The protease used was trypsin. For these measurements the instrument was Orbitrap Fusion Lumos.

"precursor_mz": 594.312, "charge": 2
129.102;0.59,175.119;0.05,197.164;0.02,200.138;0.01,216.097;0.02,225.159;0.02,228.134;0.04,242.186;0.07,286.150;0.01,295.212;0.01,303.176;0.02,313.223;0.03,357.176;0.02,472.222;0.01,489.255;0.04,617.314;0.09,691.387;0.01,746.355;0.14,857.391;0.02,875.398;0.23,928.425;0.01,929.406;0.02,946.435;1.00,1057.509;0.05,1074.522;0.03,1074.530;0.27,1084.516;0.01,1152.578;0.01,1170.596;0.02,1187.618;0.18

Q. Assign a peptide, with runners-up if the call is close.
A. LKAEEQWQR - 99%

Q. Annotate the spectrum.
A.
175.119,y1 +R
303.176,y2 +Q
489.255,y3 +W
617.314,y4 +Q
746.355,y5 +E
875.398,y6 +E
946.435,y7 +A
1074.530,y8 +K
242.186,b2 +LK
313.223,b3 +A
286.150,y2-17
857.391,y6-18
928.425,y7-18
929.406,y7-17
1057.509,y8-17
225.159,b2-17
295.212,b3-18
1187.618,parent
200.138,internal KA